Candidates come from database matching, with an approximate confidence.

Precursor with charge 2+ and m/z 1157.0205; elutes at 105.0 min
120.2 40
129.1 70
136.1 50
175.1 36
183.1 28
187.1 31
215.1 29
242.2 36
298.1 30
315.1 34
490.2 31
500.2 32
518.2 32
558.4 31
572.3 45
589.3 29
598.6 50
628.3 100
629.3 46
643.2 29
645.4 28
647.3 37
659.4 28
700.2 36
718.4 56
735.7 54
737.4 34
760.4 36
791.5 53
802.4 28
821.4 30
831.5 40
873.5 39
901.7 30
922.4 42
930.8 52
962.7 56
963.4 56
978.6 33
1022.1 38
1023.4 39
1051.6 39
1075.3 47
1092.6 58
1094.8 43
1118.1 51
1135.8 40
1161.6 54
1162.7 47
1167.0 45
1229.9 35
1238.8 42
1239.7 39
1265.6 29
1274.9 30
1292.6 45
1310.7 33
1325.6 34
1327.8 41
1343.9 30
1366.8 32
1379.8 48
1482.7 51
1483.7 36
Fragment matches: y5 at 558.4, y6 at 659.4, y7 at 760.4, y8 at 873.5, y11 at 1161.6, y12 at 1292.6, y13 at 1379.8, y14 at 1482.7, b5 at 518.2, b6 at 647.3, b7 at 718.4, b8 at 831.5, y1-H2O at 129.1, y12-H2O at 1274.9, b5-H2O at 500.2, b7-H2O at 700.2, y11+i at 1162.7, y14+i at 1483.7
Proposed peptides:
  TDDDAEAICSMCNALTTAQIVK (confidence 0.99)
Modified residues: none | Chemical formula: C93H157N25O37S3 | Theoretical neutral mass: 2312.0334 Da | Error: -3.0 ppm | Backbone bonds with an ion: 11 of 21 | From protein: Unconventional myosin-Va (Myo5a, Q99104) | Location: 1758-1779 | Species: Mus musculus | Stretches of unproven order: T1-A5, C12-A14, A18-K22

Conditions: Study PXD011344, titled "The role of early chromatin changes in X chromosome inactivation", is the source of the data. Sampled organism(s): Mus musculus. Experimental condition: strain: TX1072 female embryonic stem cell line or derived clone; material: embryonic stem cell nuclear extract; extract: anti-FLAG immunoprecipitation, on-bead digest. The protease used was trypsin. Acquisition details: instrument Orbitrap Fusion, fragmentation HCD. Fragment masses are of low resolution, good to about 0.5 m/z.